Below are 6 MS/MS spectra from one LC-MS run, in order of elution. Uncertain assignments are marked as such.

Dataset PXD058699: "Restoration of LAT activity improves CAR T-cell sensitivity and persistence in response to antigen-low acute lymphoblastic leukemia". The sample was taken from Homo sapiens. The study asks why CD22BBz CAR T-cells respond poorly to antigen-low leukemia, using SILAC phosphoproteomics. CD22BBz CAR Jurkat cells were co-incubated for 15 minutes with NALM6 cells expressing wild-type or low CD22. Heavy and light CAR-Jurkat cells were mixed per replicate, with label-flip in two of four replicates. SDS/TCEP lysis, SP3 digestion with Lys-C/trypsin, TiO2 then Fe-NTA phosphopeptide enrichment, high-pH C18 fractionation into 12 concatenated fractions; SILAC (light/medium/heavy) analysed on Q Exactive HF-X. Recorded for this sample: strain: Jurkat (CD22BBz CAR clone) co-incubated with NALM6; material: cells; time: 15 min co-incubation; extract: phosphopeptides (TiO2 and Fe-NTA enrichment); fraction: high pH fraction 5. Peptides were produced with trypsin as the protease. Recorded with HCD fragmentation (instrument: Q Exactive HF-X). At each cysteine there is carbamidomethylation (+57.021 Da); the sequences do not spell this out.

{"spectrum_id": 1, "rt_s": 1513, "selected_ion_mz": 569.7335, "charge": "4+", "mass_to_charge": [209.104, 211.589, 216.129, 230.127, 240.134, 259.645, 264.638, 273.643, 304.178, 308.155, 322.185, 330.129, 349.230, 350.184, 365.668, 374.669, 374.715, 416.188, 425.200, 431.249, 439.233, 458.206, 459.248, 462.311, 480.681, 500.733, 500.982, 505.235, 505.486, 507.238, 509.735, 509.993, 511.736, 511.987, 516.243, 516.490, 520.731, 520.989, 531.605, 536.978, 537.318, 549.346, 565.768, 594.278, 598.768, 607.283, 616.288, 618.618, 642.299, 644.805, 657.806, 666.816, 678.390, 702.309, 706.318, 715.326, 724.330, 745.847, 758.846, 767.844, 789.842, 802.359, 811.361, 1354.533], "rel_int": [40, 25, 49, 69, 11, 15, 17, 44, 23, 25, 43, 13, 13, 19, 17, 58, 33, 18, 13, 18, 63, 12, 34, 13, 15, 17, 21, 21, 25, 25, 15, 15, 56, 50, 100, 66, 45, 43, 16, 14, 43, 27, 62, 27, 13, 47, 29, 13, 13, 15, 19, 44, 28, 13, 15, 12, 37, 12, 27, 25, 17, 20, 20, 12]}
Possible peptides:
#1 HAIHSS[Phospho]DTTS[Phospho]SDEER[Label:13C(6)]FER[Label:13C(6)], 15%
#2 HAIHSS[Phospho]DTTSS[Phospho]DEER[Label:13C(6)]FER[Label:13C(6)], 15%
#3 HAIHSS[Phospho]DTT[Phospho]SSDEER[Label:13C(6)]FER[Label:13C(6)], 10%
#4 HAIHS[Phospho]SDTTS[Phospho]SDEER[Label:13C(6)]FER[Label:13C(6)], 10%
Positional isomers that this scan does not fully resolve.
Assignments (top candidate): 209.104 [b2], 230.127 [b4++], 264.638 [b5-H2O++], 273.643 [b5++], 304.178 [b3-H2O], 308.155 [b6-H3PO4++], 322.185 [b3], 365.668 [b7-H3PO4++], 374.715 [y5++], 416.188 [b8-H3PO4++], 431.249 [a4], 439.233 [y6++], 459.248 [b4]

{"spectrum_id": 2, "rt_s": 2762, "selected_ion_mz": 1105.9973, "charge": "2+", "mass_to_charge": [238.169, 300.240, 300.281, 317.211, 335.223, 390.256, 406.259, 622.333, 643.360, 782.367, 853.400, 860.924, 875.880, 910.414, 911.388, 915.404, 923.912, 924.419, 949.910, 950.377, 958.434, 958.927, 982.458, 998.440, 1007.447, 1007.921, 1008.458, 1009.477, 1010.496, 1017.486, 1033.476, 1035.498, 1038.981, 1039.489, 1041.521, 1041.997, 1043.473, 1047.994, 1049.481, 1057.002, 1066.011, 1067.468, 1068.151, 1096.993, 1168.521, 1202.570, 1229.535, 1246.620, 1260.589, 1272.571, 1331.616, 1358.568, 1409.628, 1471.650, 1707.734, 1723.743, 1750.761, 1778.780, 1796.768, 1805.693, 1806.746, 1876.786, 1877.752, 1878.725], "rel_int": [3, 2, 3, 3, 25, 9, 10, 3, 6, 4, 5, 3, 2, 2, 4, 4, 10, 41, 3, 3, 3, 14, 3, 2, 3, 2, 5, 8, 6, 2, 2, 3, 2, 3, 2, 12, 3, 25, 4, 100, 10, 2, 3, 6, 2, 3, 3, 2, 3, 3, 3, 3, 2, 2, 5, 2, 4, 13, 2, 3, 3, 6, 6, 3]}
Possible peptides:
#1 AGVR[Label:13C(6)]PSS[Phospho]SGSAWEACSEAPSK[Label:2H(4)], 35%
#2 AGVR[Label:13C(6)]PSSSGS[Phospho]AWEACSEAPSK[Label:2H(4)], 25%
#3 AGVR[Label:13C(6)]PS[Phospho]SSGSAWEACSEAPSK[Label:2H(4)], 20%
#4 AGVR[Label:13C(6)]PSSS[Phospho]GSAWEACSEAPSK[Label:2H(4)], 15%
Positional isomers that this scan does not fully resolve.
Assignments (top candidate): 238.169 [y2], 317.211 [y3-H2O], 335.223 [y3], 390.256 [b4], 406.259 [y4], 622.333 [y6], 643.360 [b7-H3PO4], 782.367 [y7], 853.400 [y8], 982.458 [y9], 1043.473 [b11], 1057.002 [p-H3PO4++], 1096.993 [p-H2O++], 1168.521 [y10], 1229.535 [b12], 1260.589 [b13-H3PO4], 1358.568 [b13], 1707.734 [b17-H3PO4], 1723.743 [y17-H3PO4], 1778.780 [b18-H3PO4], 1805.693 [b17], 1876.786 [b18]

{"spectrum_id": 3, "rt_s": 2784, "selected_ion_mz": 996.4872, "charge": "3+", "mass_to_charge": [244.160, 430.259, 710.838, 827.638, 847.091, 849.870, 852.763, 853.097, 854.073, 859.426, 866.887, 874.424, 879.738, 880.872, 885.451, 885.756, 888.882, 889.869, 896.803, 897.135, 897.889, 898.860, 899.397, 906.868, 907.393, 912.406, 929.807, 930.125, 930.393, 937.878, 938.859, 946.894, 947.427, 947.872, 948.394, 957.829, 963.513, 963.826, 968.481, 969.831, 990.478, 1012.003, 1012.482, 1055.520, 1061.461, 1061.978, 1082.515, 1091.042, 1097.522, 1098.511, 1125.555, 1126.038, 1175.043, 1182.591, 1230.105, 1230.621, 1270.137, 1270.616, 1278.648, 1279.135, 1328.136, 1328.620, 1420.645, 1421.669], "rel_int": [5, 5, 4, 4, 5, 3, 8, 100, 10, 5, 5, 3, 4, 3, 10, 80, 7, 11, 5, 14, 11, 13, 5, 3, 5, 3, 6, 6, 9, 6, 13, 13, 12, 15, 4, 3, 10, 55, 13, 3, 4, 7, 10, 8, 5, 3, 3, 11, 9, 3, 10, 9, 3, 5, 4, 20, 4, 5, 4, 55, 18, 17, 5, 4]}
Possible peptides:
#1 AEK[Label:2H(4)]PPLS[Phospho]ASSPQQR[Label:13C(6)]PPEPETGESAGTSR[Label:13C(6)], 90%
Modifications: a SILAC label on K3, phosphorylation on S7, a heavy SILAC label on R14 and a heavy SILAC label on R28
Bonds covered: 8 of 27
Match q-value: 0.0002
Assignments: 430.259 [b4], 710.838 [y14++], 885.756 [y25+++], 963.826 [p-H3PO4+++], 968.481 [y18++], 990.478 [p-H2O+++], 1012.003 [y19++], 1055.520 [y20++], 1082.515 [y21-NH3++], 1091.042 [y21++], 1097.522 [y11], 1125.555 [y22-H3PO4++], 1230.621 [y24-H3PO4++], 1270.616 [y24-H2O++], 1279.135 [y25-H3PO4++], 1328.136 [y25++]

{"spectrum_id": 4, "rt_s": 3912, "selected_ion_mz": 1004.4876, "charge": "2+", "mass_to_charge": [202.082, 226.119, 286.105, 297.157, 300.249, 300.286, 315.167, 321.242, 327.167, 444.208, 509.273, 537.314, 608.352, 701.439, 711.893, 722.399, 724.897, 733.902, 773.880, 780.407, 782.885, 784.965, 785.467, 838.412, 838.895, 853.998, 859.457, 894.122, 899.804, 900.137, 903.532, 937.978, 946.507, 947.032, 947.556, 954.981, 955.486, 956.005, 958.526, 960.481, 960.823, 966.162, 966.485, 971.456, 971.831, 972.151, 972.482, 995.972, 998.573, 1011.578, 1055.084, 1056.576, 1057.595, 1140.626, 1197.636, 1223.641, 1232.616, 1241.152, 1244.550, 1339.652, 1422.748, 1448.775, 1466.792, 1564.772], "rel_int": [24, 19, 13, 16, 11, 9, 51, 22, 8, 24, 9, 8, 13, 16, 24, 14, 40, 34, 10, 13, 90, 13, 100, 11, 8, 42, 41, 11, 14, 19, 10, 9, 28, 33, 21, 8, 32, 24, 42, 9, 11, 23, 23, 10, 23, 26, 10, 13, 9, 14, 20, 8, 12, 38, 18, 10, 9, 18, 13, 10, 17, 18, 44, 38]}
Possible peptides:
#1 NSLEPQTT[Phospho]VVHNATDGIK[Label:2H(4)], 80%
#2 NSLEPQT[Phospho]TVVHNATDGIK[Label:2H(4)], 20%
Positional isomers that this scan does not fully resolve.
Assignments (top candidate): 202.082 [b2], 226.119 [internal PQ], 297.157 [b3-H2O], 315.167 [b3], 321.242 [y3], 327.167 [internal PQT], 444.208 [b4], 537.314 [y5], 608.352 [y6], 722.399 [y7], 733.902 [y14-H3PO4++], 773.880 [y14-H2O++], 782.885 [y14++], 838.895 [y15-NH3++], 859.457 [y8], 958.526 [y9], 995.972 [p-NH3++], 1057.595 [y10], 1140.626 [y11-H3PO4], 1339.652 [y12], 1466.792 [y14-H3PO4], 1564.772 [y14]

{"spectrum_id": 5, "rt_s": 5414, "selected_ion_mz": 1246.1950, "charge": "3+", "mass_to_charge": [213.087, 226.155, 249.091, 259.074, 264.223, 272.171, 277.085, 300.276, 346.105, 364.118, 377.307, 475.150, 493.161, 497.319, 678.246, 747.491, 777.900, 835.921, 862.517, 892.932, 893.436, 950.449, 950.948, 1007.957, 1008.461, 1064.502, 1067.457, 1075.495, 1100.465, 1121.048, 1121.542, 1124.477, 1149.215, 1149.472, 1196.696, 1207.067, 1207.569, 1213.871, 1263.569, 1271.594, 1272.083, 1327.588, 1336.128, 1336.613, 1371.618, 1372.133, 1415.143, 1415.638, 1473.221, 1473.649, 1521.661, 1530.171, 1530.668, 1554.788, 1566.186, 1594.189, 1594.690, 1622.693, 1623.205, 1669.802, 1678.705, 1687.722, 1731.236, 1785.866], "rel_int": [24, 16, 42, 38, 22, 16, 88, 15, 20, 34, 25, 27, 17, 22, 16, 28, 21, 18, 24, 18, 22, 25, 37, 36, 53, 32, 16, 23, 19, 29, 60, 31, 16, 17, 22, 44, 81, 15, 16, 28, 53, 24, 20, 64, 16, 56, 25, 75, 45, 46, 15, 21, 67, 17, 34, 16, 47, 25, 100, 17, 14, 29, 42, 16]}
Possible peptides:
#1 M[Oxidation]ESEGGADDSAEEGDLLDDDDNEDR[Label:13C(6)]GDDQLELIK[Label:2H(4)], 99%
Modifications: oxidation on M1, a heavy SILAC label on R25 and a SILAC label on K34
Bonds covered: 20 of 33
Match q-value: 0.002
Assignments: 213.087 [b2-CH4SO], 249.091 [a2], 259.074 [b2-H2O], 264.223 [y2], 277.085 [b2], 346.105 [b3-H2O], 364.118 [b3], 377.307 [y3], 475.150 [b4-H2O], 493.161 [b4], 678.246 [b7], 747.491 [y6], 777.900 [y13++], 862.517 [y7], 892.932 [y15++], 893.436 [y15++ isotope], 950.449 [y16++], 950.948 [y16++ isotope], 1007.957 [y17++], 1008.461 [y17++ isotope], 1064.502 [y18++], 1121.048 [y19++], 1121.542 [y19++ isotope], 1196.696 [y10], 1207.067 [y21++], 1207.569 [y21++ isotope], 1271.594 [y22++], 1327.588 [y23-NH3++], 1371.618 [y24++], 1415.143 [y25++], 1415.638 [y25++ isotope], 1521.661 [y27-NH3++], 1530.171 [y27++], 1530.668 [y27++ isotope], 1554.788 [y13], 1594.189 [y29++], 1594.690 [y29++ isotope], 1622.693 [y30++], 1678.705 [y31-NH3++]

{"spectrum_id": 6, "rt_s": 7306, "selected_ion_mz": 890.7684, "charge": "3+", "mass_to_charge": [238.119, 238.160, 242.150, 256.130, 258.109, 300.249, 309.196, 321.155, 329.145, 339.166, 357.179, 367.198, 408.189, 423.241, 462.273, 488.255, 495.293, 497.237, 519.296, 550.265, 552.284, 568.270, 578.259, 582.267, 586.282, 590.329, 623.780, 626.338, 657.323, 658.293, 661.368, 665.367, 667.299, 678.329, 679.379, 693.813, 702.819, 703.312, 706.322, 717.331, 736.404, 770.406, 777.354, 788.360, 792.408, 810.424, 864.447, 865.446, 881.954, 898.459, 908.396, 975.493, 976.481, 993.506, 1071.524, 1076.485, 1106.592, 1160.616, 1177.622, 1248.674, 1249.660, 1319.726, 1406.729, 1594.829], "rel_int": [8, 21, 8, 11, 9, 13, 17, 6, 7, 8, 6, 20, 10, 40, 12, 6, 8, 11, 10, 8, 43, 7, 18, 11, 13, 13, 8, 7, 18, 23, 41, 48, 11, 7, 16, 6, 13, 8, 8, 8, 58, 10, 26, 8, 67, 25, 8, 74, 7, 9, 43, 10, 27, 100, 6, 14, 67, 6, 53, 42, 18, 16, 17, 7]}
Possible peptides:
#1 PSS[Phospho]LLGAAMPASTSAAALQEALENAGR[Label:13C(6)], 50%
#2 PS[Phospho]SLLGAAMPASTSAAALQEALENAGR[Label:13C(6)], 50%
Positional isomers that this scan does not fully resolve.
Assignments (top candidate): 238.119 [internal PAS-H2O], 238.160 [y2], 242.150 [internal LQ], 256.130 [internal PAS], 258.109 [internal QE], 309.196 [y3], 329.145 [internal QEA], 339.166 [internal LEN-H2O], 357.179 [internal LEN], 367.198 [b4-H3PO4], 423.241 [y4], 488.255 [y9-H2O++], 550.265 [a5], 552.284 [y5], 578.259 [b5], 665.367 [y6], 679.379 [b8-H3PO4], 706.322 [b7], 736.404 [y7], 777.354 [b8], 810.424 [b9-H3PO4], 865.446 [y8], 881.954 [y18++], 908.396 [b9], 975.493 [y9-H2O], 976.481 [y9-NH3], 993.506 [y9], 1076.485 [b11], 1106.592 [y10], 1177.622 [y11], 1248.674 [y12], 1406.729 [y14], 1594.829 [y16]